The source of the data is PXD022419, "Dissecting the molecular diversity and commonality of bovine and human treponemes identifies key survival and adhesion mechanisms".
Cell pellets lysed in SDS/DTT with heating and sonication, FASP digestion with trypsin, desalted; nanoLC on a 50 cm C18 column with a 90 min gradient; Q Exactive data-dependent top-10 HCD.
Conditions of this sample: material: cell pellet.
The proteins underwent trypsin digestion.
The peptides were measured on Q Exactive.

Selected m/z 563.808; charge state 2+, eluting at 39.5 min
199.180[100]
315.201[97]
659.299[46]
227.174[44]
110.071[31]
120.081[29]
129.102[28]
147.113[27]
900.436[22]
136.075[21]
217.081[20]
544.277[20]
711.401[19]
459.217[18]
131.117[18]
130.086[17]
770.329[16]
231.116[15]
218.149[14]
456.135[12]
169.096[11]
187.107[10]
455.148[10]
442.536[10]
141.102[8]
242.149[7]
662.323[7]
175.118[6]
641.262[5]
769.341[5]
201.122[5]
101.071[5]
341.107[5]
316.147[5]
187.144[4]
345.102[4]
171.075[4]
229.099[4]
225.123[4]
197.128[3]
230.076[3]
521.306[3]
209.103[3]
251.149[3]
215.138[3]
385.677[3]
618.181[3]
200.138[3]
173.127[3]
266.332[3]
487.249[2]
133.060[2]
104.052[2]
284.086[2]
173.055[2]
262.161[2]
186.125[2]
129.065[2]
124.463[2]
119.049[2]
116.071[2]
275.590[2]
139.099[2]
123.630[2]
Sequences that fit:
1) LILQDGGDPAK 0.99
Mods: none; Share of listed intensity explained: 61%; Cleavages seen: 7 of 10; Observed mass: 1125.601 Da; Residues the ladder does not order: L3-Q4, G7-D8
Identified fragments: 199.180 a2; 315.201 y3; 659.299 y7; 227.174 b2; 129.102 y1-H2O; 147.113 y1; 900.436 y9; 544.277 y6; 130.086 y1-NH3; 770.329 y8-NH3; 218.149 y2; 169.096 int PA; 141.102 int PA-CO; 242.149 int LQ; 769.341 y8-H2O; 201.122 y2-NH3; 101.071 immonium Q; 345.102 int DGGD; 230.076 int DGG; 200.138 y2-H2O; 487.249 y5; 173.055 int DG